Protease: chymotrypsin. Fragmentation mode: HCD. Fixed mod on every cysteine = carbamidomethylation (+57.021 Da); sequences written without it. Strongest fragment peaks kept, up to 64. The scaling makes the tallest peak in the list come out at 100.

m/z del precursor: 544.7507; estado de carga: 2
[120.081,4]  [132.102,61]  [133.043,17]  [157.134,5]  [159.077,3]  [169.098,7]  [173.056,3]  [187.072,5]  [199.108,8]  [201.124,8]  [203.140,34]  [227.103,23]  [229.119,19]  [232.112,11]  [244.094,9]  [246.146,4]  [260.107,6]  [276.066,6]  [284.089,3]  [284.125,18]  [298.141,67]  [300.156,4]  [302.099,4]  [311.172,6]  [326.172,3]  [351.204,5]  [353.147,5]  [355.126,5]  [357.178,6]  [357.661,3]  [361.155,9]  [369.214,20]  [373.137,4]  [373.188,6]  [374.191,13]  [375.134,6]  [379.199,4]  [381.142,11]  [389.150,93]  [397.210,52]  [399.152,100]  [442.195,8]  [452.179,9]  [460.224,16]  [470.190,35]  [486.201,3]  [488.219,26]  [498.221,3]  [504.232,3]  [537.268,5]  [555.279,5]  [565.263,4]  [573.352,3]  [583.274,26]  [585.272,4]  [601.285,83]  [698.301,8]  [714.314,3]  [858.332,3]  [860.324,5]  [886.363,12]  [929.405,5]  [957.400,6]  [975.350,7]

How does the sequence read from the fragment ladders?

Given a precursor m/z of 544.7507 and a charge of 2+, the neutral mass equals 1087.487 Da.

y ions, from the C-terminus, starting at water plus a proton (19.018):
y1 132.102: +113.084 = L/I
y2 203.140: +71.038 = A
y? 504.232: +301.092 = a gap (could be D + W, in either order)
y? 601.285: +97.053 = P
Going from the last y ion to the whole peptide (MH+): 487.21 = unidentified residues

Series: b; read from: N-terminus; start: a proton (1.007):
b2 229.119: +228.112 = a gap (could be D + L/I, or E + V, or M + P, in either order)
b3 389.150: +160.031 = C(+57.02)
b4 488.219: +99.069 = V
b5 585.272: +97.053 = P
b6 714.314: +129.042 = E
b8 886.363: +172.049 = a gap (could be D + G, in either order)
b9 957.400: +71.037 = A
What remains between the final b ion and the whole peptide (MH+, less water)? 113.08 = L/I

Putting the steps together: {228.112}CVPE{172.049}AL. This is not a full sequence. Mass does not tell L from I, so L stands for either.

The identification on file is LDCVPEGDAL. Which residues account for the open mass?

228.112: LD, 228.111 by calculation
172.049: GD, 172.048 by calculation
The whole peptide comes to 1087.486 Da, against 1087.487 measured.

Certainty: 99%
Fragment assignments:
- 399.152: int. PEGD
- 389.150: b(3)
- 601.285: y(6)
- 132.102: y(1)
- 470.190: int. PEGDA
- 203.140: y(2)
- 488.219: b(4)
- 583.274: y(6)-H2O
- 227.103: int. PE
- 229.119: b(2)
- 284.125: int. PEG
- 133.043: imm. C(cam)
- 460.224: a(4)
- 886.363: b(8)
- 232.112: int. CV-CO
- 361.155: a(3)
- 244.094: int. GDA
- 201.124: a(2)
- 199.108: int. PE-CO
- 375.134: int. DCV
- 957.400: b(9)
- 260.107: int. CV
- 276.066: int. DC
- 357.178: y(4)-H2O
- 929.405: a(9)
- 187.072: int. EG
- 585.272: b(5)
- 373.137: int. EGDA
- 300.156: y(3)-H2O
- 302.099: int. EGD
- 284.089: int. EGD-H2O
- 326.172: int. VPE
- 173.056: int. GD
- 504.232: y(5)
- 486.201: int. CVPE
- 714.314: b(6)
- 159.077: int. EG-CO